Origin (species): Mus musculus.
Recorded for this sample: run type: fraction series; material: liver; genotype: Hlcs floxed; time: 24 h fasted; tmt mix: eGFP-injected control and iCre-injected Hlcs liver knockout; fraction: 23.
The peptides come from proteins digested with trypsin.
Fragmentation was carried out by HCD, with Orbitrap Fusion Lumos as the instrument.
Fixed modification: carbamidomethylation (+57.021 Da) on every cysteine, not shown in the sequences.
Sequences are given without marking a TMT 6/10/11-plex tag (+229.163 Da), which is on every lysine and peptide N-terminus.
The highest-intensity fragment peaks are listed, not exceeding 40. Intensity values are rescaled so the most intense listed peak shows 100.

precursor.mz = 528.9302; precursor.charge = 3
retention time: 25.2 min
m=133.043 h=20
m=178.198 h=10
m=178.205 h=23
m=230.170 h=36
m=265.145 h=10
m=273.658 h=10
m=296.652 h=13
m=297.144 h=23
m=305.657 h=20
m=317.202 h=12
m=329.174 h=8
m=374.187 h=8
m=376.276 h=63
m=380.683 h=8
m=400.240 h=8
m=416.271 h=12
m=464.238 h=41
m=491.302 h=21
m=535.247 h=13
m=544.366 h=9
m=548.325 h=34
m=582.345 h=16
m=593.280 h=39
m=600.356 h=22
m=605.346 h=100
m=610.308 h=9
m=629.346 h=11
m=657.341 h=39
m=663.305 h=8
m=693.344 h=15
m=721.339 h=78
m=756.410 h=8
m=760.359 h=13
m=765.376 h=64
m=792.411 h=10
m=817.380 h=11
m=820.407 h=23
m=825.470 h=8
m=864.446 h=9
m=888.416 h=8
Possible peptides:
1. SM[+15.9949]EQVCGGDK (0.99)
Formula: C58[13C]8H111N15[15N]2O23S2; Monoisotopic mass: 1583.7689 Da; Bonds covered: 9 of 9; Species: Mus musculus; Measured neutral mass: 1583.769 Da; Residues whose order the peaks leave open: none
Assignments: y1 = 376.276 | y2 = 491.302 | y3 = 548.325 | y4 = 605.346 | y5 = 765.376 | y6 = 864.446 | b1 = 317.202 | b2 = 464.238 | b3 = 593.280 | b4 = 721.339 | b5 = 820.407 | y5-H2O^2 = 374.187 | b2-CH4SO = 400.240 | b4-CH4SO = 657.341 | b5-CH4SO = 756.410 | a4 = 693.344 | a5 = 792.411 | imm. C(cam) = 133.043 | tag ion = 230.170